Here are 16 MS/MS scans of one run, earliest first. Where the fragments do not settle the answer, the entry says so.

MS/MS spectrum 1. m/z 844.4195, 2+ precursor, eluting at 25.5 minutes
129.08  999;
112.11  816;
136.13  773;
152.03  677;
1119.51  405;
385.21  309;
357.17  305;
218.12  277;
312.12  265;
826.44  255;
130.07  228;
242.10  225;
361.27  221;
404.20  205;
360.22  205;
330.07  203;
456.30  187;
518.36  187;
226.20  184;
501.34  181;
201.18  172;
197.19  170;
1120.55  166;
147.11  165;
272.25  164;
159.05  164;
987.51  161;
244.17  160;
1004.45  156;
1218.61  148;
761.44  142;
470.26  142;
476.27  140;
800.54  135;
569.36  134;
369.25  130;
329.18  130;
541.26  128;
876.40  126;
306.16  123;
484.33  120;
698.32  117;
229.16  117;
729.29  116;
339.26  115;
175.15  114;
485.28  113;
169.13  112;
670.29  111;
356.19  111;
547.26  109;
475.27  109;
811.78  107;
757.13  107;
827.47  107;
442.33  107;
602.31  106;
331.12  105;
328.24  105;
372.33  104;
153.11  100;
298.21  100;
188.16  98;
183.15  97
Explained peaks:
mz,ion
129.08,y1-18
147.11,y1
159.05,Imm-W
218.12,y2
242.10,b2
329.18,a3
339.26,b3-18
357.17,b3
404.20,y3
442.33,a4
470.26,b4
518.36,y4
541.26,a5
569.36,b5
761.44,y7
876.40,y8
1004.45,y9
1119.51,y10
1120.55,y10 isotope
1218.61,y11
Best match: LKDLVN[Deamidated]QDGGENWAK, probability 95%; else LKDLVNQ[Deamidated]DGGENWAK, probability 5%

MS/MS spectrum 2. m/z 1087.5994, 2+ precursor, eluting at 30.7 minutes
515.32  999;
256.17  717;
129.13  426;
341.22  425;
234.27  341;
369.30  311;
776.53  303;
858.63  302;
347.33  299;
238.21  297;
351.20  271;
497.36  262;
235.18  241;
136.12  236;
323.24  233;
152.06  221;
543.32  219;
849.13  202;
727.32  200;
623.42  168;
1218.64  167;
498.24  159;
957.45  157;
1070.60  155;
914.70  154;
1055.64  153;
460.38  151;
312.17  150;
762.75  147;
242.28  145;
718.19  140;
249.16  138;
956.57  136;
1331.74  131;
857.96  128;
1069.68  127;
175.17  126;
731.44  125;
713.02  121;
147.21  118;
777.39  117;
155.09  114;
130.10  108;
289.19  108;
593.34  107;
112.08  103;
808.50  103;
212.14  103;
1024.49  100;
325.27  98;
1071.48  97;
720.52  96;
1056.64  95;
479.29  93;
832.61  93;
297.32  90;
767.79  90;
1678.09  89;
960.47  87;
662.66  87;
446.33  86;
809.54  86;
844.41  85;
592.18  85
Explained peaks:
mz,ion
129.13,y1-18
136.12,Imm-Y
147.21,y1
155.09,b2
234.27,y2
238.21,b3-18
256.17,b3
341.22,a4
347.33,y3
351.20,b4-18
369.30,b4
460.38,y4
479.29,b5-18
497.36,b5
623.42,y5
731.44,b7
776.53,b14^2
832.61,b8
857.96,b15^2
914.70,b16^2
1218.64,b11-18
1678.09,y14
Best match: PGTIKPHTKFESEVYILSK, probability 99%

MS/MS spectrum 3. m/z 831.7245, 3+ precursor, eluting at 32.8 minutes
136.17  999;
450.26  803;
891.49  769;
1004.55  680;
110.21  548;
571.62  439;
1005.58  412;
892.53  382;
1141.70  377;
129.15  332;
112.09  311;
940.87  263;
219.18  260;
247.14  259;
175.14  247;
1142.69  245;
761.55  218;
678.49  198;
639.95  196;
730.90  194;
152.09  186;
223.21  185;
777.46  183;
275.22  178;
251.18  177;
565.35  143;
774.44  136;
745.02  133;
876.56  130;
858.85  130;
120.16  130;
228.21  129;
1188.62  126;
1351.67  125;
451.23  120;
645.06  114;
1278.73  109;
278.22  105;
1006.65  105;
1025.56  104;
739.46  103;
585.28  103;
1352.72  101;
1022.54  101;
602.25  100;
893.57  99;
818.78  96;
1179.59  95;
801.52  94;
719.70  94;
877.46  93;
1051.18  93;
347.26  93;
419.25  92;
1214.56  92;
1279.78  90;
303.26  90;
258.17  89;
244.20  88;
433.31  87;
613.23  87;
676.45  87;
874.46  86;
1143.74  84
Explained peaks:
mz,ion
110.21,Imm-H
120.16,Imm-F
136.17,Imm-Y
152.09,y2^2
175.14,y1
303.26,y2
450.26,y3
451.23,y3 isotope
565.35,y4
571.62,y9^2
585.28,a6
613.23,b6
639.95,y10^2
676.45,b13^2
678.49,y5
730.90,b20^3
745.02,b14^2
761.55,y13^2
777.46,y6
801.52,b15^2
858.85,b16^2
874.46,y7-17
876.56,y15^2
891.49,y7
892.53,y7 isotope
940.87,y16^2
1004.55,y8
1005.58,y8 isotope
1141.70,y9
1142.69,y9 isotope
1214.56,b12
1278.73,y10
1279.78,y10 isotope
1351.67,b13
1352.72,b13 isotope
Best match: GDYGGYKDDSGVHHLNVLDFQR at M+1, probability 80%; else GDYGGYKDDSGVHHLN[Deamidated]VLDFQR, probability 5%

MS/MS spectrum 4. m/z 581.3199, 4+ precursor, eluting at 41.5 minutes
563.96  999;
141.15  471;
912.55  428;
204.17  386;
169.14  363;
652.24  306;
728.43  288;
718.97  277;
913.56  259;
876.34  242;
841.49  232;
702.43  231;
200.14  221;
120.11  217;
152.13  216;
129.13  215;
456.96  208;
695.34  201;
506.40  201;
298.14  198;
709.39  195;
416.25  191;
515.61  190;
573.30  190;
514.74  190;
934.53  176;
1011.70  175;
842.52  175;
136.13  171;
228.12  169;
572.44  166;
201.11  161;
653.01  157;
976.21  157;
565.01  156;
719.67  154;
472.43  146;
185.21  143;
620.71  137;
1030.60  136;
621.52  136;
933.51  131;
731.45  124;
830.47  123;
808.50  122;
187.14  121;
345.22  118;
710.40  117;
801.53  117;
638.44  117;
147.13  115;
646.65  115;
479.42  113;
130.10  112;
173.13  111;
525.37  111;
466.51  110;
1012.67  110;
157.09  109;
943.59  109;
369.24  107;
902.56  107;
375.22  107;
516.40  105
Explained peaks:
mz,ion
129.13,y1-18
136.13,Imm-Y
141.15,a2
147.13,y1
169.14,b2
187.14,y2-17
204.17,y2
369.24,b4
416.25,y4
456.96,y9^2
514.74,b9^2
652.24,y18^3
728.43,y7
841.49,y8
912.55,y9
1011.70,y10
1012.67,y10 isotope
Best match: APAEPQRYDAVLVAIGRVPN[Deamidated]GK, probability 98%

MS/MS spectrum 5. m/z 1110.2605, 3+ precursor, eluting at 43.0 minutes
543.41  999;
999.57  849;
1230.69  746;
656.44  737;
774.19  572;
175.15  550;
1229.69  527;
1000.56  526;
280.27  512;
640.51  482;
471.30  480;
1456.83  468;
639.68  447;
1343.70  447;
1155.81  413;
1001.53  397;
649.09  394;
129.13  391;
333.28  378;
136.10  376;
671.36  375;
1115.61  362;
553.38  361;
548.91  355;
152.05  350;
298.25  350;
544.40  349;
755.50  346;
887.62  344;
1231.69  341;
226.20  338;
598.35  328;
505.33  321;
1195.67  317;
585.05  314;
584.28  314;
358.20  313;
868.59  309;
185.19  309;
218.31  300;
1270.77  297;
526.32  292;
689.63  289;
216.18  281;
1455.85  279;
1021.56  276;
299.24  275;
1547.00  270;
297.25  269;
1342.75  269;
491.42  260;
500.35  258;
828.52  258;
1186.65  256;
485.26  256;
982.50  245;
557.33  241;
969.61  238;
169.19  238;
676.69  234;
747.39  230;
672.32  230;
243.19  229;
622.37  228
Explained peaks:
mz,ion
129.13,y1-18
216.18,b2
218.31,y2
491.42,b9-18^2
500.35,b9^2
548.91,b10^2
553.38,b5
598.35,b11^2
649.09,b12^2
774.19,y15^2
828.52,b7
982.50,b9-17
999.57,b9
1000.56,b9 isotope
1195.67,b11
1547.00,y15
Best match: SQTVHFQGNPVTVANSIPQAGSKAQTFTLVAK at M+2, probability 85%; else SQTVHFQGNPVTVAN[Deamidated]SIPQAGSKAQTFTLVAK at M+1, probability 5%

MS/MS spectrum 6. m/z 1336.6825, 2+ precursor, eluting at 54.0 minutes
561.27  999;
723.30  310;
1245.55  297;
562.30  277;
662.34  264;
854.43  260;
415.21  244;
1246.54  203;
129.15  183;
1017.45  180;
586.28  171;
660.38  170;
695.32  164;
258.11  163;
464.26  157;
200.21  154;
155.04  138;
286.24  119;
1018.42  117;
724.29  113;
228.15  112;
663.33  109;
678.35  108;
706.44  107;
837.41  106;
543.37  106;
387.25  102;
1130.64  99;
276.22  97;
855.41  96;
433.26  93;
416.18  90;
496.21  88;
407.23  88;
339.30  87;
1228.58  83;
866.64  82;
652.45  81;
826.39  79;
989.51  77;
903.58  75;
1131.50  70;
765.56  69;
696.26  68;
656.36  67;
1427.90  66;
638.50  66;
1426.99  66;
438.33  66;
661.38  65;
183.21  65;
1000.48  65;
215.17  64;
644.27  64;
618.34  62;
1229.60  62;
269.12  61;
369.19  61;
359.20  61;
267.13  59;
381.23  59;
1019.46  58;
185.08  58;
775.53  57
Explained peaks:
mz,ion
129.15,y1-18
200.21,a2
228.15,b2
258.11,y2-18
276.22,y2
407.23,y3
464.26,y4
543.37,y5-18
561.27,y5
562.30,y5 isotope
586.28,b5
644.27,y6-18
662.34,y6
663.33,y6 isotope
695.32,a6
706.44,b6-17
723.30,b6
724.29,b6 isotope
775.53,y7
826.39,a7
837.41,b7-17
854.43,b7
855.41,b7 isotope
1000.48,b8-17
1017.45,b8
1018.42,b8 isotope
1130.64,b9
1131.50,b9 isotope
1228.58,b10-17
1229.60,b10-17 isotope
1245.55,b10
1246.54,b10 isotope
1426.99,y13
1427.90,y13 isotope
Best match: NIDNEHMYLDPIKVTLLTPGMEK at M+1, probability 99%

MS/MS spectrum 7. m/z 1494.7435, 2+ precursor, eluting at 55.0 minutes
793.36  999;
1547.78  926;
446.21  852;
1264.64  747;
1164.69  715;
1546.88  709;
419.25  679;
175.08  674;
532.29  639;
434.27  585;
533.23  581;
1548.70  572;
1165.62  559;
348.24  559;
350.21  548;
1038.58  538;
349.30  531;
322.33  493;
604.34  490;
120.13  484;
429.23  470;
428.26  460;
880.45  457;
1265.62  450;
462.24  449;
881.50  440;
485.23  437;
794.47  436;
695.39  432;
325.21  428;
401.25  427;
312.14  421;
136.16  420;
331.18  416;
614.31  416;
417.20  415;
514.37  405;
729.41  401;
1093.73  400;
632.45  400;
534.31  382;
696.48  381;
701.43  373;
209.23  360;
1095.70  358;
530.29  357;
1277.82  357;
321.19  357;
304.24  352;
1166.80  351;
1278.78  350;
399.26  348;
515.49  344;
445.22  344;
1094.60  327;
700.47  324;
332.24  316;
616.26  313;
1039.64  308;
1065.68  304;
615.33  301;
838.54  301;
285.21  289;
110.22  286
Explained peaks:
mz,ion
110.22,Imm-H
120.13,Imm-F
136.16,Imm-Y
175.08,y1
446.21,y4
462.24,b5
614.31,b7-18
632.45,b7
729.41,b8-17
793.36,y7
794.47,y7 isotope
880.45,y8
1038.58,y10
1039.64,y10 isotope
1093.73,b11
1094.60,b11 isotope
1164.69,b12
1165.62,b12 isotope
1264.64,y12
1265.62,y12 isotope
1277.82,b13
1278.78,b13 isotope
1546.88,y15
Best match: GGSFIGLNPIHALYPANPESASPYSPSSR at M+2, probability 90%

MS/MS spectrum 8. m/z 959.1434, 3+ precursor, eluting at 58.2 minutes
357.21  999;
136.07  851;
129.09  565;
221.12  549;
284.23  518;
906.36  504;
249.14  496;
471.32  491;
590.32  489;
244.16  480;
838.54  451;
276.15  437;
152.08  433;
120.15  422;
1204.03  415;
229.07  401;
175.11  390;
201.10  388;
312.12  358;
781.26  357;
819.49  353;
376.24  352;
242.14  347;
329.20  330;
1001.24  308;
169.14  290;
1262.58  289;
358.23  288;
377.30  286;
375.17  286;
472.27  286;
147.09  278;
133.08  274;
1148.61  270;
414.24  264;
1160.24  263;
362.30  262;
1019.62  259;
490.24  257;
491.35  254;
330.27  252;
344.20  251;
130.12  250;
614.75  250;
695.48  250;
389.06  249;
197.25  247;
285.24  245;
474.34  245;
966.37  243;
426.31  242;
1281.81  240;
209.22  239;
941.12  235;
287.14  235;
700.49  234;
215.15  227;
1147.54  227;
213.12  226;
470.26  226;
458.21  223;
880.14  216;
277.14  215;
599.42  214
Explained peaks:
mz,ion
175.11,y1
201.10,a2
229.07,b2
329.20,a3
357.21,b3
358.23,b3 isotope
470.26,b4
590.32,y5
781.26,y14^2
819.49,y7
838.54,y15^2
906.36,y8
1019.62,y9
1147.54,y10
1160.24,y21^2
1204.03,y22^2
1262.58,y11
Best match: IDQLSSDVQTLN[Deamidated]AKVDQLSNDVNAMR, probability 85%

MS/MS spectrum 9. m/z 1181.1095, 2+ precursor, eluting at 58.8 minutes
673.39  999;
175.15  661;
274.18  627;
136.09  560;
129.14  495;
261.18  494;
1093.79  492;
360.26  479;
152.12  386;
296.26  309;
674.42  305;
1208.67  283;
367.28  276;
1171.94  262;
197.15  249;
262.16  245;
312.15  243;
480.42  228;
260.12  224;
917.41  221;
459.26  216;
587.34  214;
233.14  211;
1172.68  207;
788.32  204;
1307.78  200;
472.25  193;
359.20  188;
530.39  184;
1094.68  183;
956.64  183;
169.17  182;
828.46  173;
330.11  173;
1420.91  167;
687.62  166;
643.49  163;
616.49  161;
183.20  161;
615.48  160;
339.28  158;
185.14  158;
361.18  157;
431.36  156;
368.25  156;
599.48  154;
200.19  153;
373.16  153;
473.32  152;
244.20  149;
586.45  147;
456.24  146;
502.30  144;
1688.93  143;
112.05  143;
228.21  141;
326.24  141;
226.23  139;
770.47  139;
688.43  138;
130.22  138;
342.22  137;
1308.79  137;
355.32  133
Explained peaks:
mz,ion
175.15,y1
233.14,a2
261.18,b2
274.18,y2
342.22,b3-18
360.26,b3
361.18,b3 isotope
431.36,a4
459.26,b4
502.30,y4
530.39,b5
615.48,a6
616.49,y5
643.49,b6
673.39,y6
674.42,y6 isotope
770.47,y7-18
788.32,y7
917.41,y8
1093.79,b19^2
1171.94,parent-18^2
1172.68,b10
Best match: YPVVALITEWRDEN[Deamidated]GNVEVR at M+1, probability 80%; else YPVVALITEWRDENGNVEVR at M+2, probability 5%

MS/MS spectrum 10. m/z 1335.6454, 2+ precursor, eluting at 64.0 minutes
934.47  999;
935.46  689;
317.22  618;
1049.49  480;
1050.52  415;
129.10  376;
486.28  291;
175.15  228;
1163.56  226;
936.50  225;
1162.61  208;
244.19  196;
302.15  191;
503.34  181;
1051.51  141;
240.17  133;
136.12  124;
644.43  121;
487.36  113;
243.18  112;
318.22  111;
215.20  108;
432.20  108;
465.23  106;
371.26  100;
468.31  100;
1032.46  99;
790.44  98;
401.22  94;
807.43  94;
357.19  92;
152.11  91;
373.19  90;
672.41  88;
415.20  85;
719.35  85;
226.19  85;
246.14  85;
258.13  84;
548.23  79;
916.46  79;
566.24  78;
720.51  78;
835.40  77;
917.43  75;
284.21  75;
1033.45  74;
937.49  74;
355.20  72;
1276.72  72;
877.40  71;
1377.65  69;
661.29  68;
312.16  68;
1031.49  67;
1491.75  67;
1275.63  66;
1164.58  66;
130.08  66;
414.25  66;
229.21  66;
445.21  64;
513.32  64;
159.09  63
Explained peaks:
mz,ion
136.12,Imm-Y
159.09,Imm-W
175.15,y1
215.20,a2
226.19,b2-17
229.21,y2-17
243.18,b2
246.14,y2
317.22,y3
371.26,b3
414.25,y4-18
415.20,y4-17
432.20,y4
468.31,b4-18
486.28,b4
487.36,b4 isotope
503.34,y5
644.43,a5
672.41,b5
719.35,y7
790.44,y8
807.43,a6
835.40,b6
877.40,y9
916.46,y10-18
934.47,y10
935.46,y10 isotope
936.50,b7
937.49,b7 isotope
1032.46,y11-17 or b8-17
1049.49,y11
1162.61,y12 or b9-18
1163.56,b9-17
1164.58,b9-17 isotope
1275.63,y13
1276.72,b10-18
1377.65,b11-18
1491.75,b12-17
Best match: IEKDWYTLMNTIIN[Deamidated]GSASEADAAR, probability 98%

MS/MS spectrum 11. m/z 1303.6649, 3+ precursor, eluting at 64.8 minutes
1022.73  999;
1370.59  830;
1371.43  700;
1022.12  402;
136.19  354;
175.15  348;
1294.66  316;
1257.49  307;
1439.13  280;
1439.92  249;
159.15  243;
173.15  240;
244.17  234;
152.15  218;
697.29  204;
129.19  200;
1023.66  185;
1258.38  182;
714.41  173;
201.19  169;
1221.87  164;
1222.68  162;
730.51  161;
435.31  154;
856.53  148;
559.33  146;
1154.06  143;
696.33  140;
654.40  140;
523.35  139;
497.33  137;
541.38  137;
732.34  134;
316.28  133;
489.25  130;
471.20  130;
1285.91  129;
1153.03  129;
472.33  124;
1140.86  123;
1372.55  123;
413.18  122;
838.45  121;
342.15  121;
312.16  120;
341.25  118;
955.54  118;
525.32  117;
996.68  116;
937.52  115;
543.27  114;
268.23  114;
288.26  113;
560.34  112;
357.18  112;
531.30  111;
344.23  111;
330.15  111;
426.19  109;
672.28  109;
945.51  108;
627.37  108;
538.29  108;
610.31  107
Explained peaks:
mz,ion
136.19,Imm-Y
159.15,Imm-W
173.15,a2
175.15,y1
201.19,b2
288.26,b3
344.23,y2-17
471.20,b5-18 or y3-18
489.25,y3 or b5
543.27,b6-17
714.41,b8-18 or y19-18^3
730.51,y6
732.34,b8
945.51,y9
1022.12,y18^2
1257.49,y22^2
1370.59,y24^2
1439.13,y25^2
Best match: SLSNSAATLWHPEAHFDWVRPGIILYGASPSGQWR at M+2, probability 85%

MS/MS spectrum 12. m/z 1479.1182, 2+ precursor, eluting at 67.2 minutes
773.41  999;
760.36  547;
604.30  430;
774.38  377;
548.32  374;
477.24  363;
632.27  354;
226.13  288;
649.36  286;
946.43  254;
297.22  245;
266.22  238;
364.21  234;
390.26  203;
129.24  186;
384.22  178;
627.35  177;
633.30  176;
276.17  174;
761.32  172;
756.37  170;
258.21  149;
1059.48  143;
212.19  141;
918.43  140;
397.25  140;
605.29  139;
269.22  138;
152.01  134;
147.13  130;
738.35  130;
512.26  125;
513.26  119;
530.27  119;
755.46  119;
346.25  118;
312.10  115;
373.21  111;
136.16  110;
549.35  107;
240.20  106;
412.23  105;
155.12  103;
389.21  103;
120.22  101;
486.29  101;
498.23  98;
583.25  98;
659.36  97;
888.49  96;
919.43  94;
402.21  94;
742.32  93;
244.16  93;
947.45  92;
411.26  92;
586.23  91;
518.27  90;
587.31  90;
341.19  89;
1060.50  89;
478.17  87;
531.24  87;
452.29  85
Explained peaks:
mz,ion
147.13,y1
258.21,y2-18
276.17,y2
346.25,b3-18
364.21,b3
373.21,y3-17
390.26,y3
477.24,y4
478.17,y4 isotope
530.27,y5-18
548.32,y5
549.35,y5 isotope
604.30,a5
632.27,b5
633.30,b5 isotope
659.36,y6-17
742.32,b6-18
755.46,y13^2 or y7-18
756.37,y7-17
760.36,b6
761.32,b6 isotope
773.41,y7
774.38,y7 isotope
888.49,y8
918.43,a7
946.43,b7
947.45,b7 isotope
1059.48,b8
1060.50,b8 isotope
Best match: FTDMHQWIC[Carbamidomethyl]DLEDFDDDPQASNEK at M+1, probability 99%

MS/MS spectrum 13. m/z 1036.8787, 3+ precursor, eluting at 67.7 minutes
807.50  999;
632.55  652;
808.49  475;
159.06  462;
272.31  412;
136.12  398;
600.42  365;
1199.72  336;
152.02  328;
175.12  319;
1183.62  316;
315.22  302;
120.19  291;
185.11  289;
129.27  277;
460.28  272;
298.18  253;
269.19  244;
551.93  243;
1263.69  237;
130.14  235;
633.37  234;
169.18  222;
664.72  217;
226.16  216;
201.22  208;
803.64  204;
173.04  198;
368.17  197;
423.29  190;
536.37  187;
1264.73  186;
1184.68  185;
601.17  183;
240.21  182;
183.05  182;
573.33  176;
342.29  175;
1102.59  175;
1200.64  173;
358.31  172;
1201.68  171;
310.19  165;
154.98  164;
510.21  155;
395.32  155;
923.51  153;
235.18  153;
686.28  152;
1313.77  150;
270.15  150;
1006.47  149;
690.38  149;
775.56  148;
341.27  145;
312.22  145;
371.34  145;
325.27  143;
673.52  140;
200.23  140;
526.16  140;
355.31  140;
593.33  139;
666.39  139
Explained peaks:
mz,ion
175.12,y1
240.21,b3-18
315.22,b4
368.17,b5-18
460.28,y4
573.33,y5
632.55,y11^2
807.50,y7
1263.69,y11
1264.73,y11 isotope
Best match: ASVGAPPDILGPLGQNWGLPPM[Oxidation]DPHIITAR at M+2, probability 75%; else ASVGAPPDILGPLGQN[Deamidated]WGLPPM[Oxidation]DPHIITAR at M+1, probability 10%

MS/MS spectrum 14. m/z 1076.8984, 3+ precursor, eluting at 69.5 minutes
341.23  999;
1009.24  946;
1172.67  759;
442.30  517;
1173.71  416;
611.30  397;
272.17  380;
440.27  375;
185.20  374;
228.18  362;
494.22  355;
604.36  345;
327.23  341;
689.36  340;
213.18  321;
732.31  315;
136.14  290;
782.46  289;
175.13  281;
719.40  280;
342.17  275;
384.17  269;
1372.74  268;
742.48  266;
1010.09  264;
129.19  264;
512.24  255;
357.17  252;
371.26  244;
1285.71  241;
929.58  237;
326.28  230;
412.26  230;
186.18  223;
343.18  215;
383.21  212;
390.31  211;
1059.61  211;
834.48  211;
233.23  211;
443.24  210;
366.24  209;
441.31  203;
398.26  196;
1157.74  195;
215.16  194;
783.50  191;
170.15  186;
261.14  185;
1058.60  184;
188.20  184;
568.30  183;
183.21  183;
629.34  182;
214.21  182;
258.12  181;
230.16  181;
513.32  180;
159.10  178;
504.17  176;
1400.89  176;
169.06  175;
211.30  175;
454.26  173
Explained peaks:
mz,ion
136.14,Imm-Y
159.10,a2
169.06,b2-18
175.13,y1
228.18,y2-18
384.17,b5-18
512.24,b6-18
604.36,y6
611.30,b7-18
629.34,b7
719.40,y7
742.48,b8
834.48,y8
929.58,y9-18
1009.24,y18^2
1058.60,y19^2 or y10-17
1172.67,y11
1173.71,y11 isotope
1285.71,y12
1400.89,y13
Best match: EGGGTQVLVLTGVPYENLDLPKLDDLSTGAR at M+1, probability 85%

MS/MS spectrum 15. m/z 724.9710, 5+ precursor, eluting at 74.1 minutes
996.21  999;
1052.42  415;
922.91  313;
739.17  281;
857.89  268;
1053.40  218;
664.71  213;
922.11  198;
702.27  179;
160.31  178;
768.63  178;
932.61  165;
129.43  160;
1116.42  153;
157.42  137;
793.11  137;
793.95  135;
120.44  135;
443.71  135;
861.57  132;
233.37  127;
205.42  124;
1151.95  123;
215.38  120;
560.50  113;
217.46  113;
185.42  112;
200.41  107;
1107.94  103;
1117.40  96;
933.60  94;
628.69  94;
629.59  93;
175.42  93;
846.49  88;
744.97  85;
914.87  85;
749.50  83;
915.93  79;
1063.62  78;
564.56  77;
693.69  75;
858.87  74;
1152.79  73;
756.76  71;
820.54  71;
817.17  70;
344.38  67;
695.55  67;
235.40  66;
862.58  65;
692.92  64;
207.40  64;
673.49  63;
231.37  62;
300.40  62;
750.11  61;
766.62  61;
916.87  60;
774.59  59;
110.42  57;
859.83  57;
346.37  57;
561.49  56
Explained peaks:
mz,ion
175.42,y1
185.42,b2
344.38,y3-17
560.50,y5
561.49,y5 isotope
673.49,y6
749.50,b7-17 or y20^3
766.62,b7
774.59,y7
861.57,y8
914.87,y25^3 or b25-18^3
932.61,y9
933.60,y9 isotope
1063.62,y10
Best match: LATQQSHIPAKTVEDAVKEMLEHMASTLAQGER at M+1, probability 90%

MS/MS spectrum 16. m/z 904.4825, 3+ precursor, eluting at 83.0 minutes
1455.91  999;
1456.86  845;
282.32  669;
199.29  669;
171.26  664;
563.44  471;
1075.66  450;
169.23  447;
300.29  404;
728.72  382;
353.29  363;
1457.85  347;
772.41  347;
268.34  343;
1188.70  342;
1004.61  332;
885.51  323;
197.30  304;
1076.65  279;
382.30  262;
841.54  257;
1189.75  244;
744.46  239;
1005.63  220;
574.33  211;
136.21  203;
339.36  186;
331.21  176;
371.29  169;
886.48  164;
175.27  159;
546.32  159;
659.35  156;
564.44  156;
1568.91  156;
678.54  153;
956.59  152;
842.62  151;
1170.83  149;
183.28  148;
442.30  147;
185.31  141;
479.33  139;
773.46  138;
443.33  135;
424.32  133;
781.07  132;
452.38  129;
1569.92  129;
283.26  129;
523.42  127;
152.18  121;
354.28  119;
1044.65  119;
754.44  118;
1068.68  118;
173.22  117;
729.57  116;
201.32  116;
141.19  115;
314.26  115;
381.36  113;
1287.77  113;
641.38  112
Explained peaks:
mz,ion
136.21,Imm-Y
171.26,a2
175.27,y1
199.29,b2
282.32,b3-18 or y4^2
300.29,b3
353.29,b4-18
354.28,b4-18 isotope
371.29,b4
563.44,y4
564.44,y4 isotope
678.54,y5
728.72,y12^2
781.07,y21^3
841.54,y6
842.62,y6 isotope
1004.61,y7
1005.63,y7 isotope
1075.66,y8
1076.65,y8 isotope
1170.83,y21^2
1188.70,y9
1189.75,y9 isotope
1287.77,y10
1455.91,y12
1456.86,y12 isotope
1568.91,y13
1569.92,y13 isotope
Best match: VVTAPTN[Deamidated]GAC[Carbamidomethyl]GIIPAVLAYYDKFIR at M+1, probability 90%

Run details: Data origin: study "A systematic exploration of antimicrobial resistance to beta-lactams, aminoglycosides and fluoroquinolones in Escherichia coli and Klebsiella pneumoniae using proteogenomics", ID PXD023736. The sample material stems from Escherichia coli. Overnight Mueller-Hinton II broth cultures pelleted; lysis in deoxycholate buffer with heat and sonication, reduction, alkylation, acetone precipitation, trypsin digestion; nano-LC C18 90-min gradient, Orbitrap Fusion Lumos DDA, HCD with ion trap MS/MS. Recorded for this sample: material: cell pellet; medium: Mueller-Hinton II broth; time: overnight culture. The protease used was trypsin. For these measurements the instrument was Orbitrap Fusion Lumos and fragmentation was done by HCD. MS2 resolution: low (0.5 m/z tolerance).